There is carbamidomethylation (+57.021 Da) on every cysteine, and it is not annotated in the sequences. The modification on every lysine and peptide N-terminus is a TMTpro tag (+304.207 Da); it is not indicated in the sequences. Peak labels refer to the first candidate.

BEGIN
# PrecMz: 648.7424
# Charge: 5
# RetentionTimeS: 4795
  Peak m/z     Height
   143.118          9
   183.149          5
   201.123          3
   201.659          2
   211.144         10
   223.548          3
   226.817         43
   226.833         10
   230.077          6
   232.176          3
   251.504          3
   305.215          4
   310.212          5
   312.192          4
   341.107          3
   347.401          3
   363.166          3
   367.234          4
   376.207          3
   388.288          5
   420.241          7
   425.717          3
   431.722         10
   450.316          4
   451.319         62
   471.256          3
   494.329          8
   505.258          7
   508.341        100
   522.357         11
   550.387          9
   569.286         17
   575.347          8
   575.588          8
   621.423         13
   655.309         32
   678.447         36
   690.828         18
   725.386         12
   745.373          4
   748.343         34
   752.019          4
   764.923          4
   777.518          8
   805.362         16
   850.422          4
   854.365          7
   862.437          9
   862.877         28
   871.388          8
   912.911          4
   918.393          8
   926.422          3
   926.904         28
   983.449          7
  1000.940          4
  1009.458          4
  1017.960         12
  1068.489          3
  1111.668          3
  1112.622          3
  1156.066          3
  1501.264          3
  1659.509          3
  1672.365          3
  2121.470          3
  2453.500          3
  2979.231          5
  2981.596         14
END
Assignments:
ion	m/z
y1 +K	451.319
y2 +G	508.341
y3 +L	621.423
y4 +G	678.447
y5 +V	777.518
y7^2 +PL	494.329
b1 +D	420.241
b5	862.437
b5^2	431.722
b6^2 +F	505.258
b7^2 +Q	569.286
b9^2 +GD	655.309
b10^2 +A	690.828
b11^2 +D	748.343
b12^2 +N	805.362
b13^2 +D	862.877
b14^2 +Q	926.904
b15^2 +L	983.449
b13-17^2	854.365
b14-17^2	918.393
b16-18^2	1017.960
int PL-28	183.149
int LS	201.123
int PL	211.144
int DN	230.077
int PLV	310.212
int TPL	312.192
int PLVG	367.234
cleaved tag	305.215
Candidate sequences:
1. DAAYHFQGDADNDQLSVTPLVGLGK | 0.99
Mods: only the fixed ones
Calculated monoisotopic mass: 3238.6756 Da
Explained intensity: 68%
Bond coverage: 17 of 24
Measured neutral mass: 3238.676 Da
Residues the ladder does not order: A2-H5, G8-D9, S16-T18, P19-L20

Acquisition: Peptides were produced with trypsin as the protease. For these measurements the instrument was Orbitrap Fusion Lumos.